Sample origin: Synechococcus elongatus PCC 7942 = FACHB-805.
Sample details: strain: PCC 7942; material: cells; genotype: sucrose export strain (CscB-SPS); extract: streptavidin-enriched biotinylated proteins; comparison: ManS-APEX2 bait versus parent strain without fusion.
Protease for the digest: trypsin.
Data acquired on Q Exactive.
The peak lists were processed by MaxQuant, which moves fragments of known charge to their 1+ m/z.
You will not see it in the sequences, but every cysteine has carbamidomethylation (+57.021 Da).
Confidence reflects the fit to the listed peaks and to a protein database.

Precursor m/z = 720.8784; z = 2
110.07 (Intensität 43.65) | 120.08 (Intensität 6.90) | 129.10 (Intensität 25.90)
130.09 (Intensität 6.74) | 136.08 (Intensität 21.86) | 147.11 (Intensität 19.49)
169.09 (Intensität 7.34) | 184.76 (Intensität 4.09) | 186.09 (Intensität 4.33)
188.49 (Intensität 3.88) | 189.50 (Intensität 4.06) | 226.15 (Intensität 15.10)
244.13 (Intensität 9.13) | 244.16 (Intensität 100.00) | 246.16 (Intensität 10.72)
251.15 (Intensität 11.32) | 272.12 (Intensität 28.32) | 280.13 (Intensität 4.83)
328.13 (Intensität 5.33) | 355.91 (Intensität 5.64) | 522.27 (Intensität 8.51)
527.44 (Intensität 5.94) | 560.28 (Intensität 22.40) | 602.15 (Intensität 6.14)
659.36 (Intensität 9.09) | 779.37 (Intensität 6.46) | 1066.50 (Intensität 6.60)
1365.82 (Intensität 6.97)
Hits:
* DGVLHQEFGTLPK | fairly confident
Molecular formula: C65H101N17O20; Precursor mass error: +0.9 ppm; Intensity explained: 70%; Bonds covered: 5 of 12; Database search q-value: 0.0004; Residues whose order the peaks leave open: D1-V3, L4-H5, Q6-E7, F8-L11
Matched peaks: y1 (147.11), y2 (244.16), b3 (272.12), b5 (522.27), b7 (779.37), y1-H2O (129.10), y1-NH3 (130.09), y2-H2O (226.15), b10-H2O (1066.50), a3 (244.13), LH internal (251.15), imm H (110.07), imm F (120.08)